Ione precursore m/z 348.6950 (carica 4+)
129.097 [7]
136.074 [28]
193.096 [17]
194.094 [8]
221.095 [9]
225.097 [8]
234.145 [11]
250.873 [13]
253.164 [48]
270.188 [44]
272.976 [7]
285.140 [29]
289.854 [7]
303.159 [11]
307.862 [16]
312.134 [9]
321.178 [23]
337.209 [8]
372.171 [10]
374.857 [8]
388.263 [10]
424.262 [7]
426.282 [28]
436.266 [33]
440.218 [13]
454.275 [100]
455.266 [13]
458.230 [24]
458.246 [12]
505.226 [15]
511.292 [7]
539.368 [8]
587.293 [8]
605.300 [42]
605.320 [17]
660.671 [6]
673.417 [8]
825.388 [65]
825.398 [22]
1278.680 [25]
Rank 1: IRPSIGYFHSSK
ID confidence: likely, 80%
Other possibilities: LRPSIGYFHSSK (long shot, 20%)
I/L variants: identical fragment masses.
Annotated peaks for the leading candidate:
234.15	y2
321.18	y3
458.23	y4
605.30	y5
303.16	y5^2
825.39	y7
374.86	y10^3
1278.68	y11
270.19	b2
454.28	b4
440.22	y4-H2O
587.29	y5-H2O
253.16	b2-NH3
436.27	b4-H2O
426.28	a4
225.10	int. HS
136.07	imm(Y)

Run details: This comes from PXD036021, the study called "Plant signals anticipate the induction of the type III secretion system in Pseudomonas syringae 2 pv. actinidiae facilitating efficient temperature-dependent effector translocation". The sample comes from Pseudomonas syringae. Secretome of Pseudomonas syringae pv. actinidiae biovar 3 was compared after 24 h in hrp-inducing minimal medium with or without kiwifruit or tomato leaf extract. The study asks how plant signals and temperature affect type III secretion and protein secretion. Cleavage enzyme: trypsin. Measured on TripleTOF 5600.